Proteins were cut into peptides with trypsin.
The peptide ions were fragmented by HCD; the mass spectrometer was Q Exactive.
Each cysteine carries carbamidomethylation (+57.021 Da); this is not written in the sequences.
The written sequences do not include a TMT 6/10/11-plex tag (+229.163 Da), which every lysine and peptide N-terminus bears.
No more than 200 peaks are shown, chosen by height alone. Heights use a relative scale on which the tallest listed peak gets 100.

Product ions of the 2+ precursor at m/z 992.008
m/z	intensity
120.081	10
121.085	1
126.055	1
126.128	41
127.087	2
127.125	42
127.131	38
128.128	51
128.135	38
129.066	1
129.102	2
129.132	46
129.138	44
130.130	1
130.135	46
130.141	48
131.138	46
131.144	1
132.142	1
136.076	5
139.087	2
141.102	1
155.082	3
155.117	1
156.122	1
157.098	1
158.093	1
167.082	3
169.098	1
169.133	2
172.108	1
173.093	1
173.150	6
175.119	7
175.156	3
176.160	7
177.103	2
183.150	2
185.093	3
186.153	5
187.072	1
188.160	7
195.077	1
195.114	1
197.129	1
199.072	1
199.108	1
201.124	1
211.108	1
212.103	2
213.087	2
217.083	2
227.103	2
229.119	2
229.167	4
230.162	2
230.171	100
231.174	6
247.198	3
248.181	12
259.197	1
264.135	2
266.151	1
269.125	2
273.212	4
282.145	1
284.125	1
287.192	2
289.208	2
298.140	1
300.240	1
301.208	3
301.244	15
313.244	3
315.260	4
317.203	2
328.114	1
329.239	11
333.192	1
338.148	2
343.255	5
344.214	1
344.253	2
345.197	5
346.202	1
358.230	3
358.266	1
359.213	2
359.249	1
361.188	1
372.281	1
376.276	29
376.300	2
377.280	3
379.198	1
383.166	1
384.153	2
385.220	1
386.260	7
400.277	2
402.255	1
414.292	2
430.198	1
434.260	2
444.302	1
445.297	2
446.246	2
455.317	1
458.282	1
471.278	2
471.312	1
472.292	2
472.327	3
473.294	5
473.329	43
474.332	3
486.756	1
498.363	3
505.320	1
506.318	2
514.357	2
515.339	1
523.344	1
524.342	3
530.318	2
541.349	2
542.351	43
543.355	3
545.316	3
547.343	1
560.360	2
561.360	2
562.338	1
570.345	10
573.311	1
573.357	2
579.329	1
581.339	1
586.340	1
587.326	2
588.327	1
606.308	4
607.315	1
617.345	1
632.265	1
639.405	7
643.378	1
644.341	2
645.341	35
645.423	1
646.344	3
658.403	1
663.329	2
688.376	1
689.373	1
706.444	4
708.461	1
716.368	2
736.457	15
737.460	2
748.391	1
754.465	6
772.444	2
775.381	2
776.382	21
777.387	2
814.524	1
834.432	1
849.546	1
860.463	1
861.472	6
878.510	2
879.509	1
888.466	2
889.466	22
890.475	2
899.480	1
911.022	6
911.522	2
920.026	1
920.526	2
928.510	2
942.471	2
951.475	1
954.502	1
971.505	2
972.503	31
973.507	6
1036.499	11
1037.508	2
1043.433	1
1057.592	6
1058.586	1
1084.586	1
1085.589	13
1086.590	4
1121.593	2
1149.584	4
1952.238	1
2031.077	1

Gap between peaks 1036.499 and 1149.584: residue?
Spacing 113.085 -> leucine or isoleucine (L/I), residue mass 113.084.

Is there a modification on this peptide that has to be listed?
Yes, the peptide has oxidation on M8 and phosphorylation on S12.

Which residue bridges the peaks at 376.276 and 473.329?
The match is proline (P): gap 97.053, residue mass 97.053.

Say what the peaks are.
* 376.276 = y1
* 473.329 = y2
* 834.432 = y5
* 329.239 = b1
* 386.260 = b2
* 473.294 = b3
* 530.318 = b4
* 645.341 = b5
* 776.382 = b6
* 889.466 = b7
* 1036.499 = b8
* 1149.584 = b9
* 359.249 = y1-17
* 455.317 = y2-18
* 542.351 = y3-98
* 639.405 = y4-98
* 736.457 = y5-98
* 849.546 = y6-98
* 972.503 = b8-64
* 1085.589 = b9-64
* 301.244 = a1
* 358.266 = a2
* 445.297 = a3
* 617.345 = a5
* 748.391 = a6
* 861.472 = a7
* 1121.593 = a9
* 195.114 = internal PP
* 230.171 = whole tag
* 126.128 = tag reporter
* 127.125 = tag reporter
* 127.131 = tag reporter
* 128.128 = tag reporter
* 128.135 = tag reporter
* 129.132 = tag reporter
* 129.138 = tag reporter
* 130.130 = tag reporter
* 130.135 = tag reporter
* 130.141 = tag reporter
* 131.138 = tag reporter
* 131.144 = tag reporter
* 132.142 = tag reporter+i
* 231.174 = whole tag+i
* 377.280 = y1+i
* 474.332 = y2+i
* 543.355 = y3-98+i
* 646.344 = b5+i
* 737.460 = y5-98+i
* 777.387 = b6+i
* 890.475 = b7+i
* 973.507 = b8-64+i
* 1037.508 = b8+i
* 1086.590 = b9-64+i

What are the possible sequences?
1. VGSGDMLM[Oxidation]LPPS[Phospho]PK	confident

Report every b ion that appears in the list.
b1, b2, b3, b4, b5, b6, b7, b8 and b9.

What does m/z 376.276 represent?
You are looking at y1 at m/z 376.276, which corresponds to the last residue (K), charge 1+.

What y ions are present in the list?
y1, y2 and y5.

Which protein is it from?
Brefeldin A-inhibited guanine nucleotide-exchange protein 3 (Arfgef3, Q3UGY8), residues 1973 to 1986.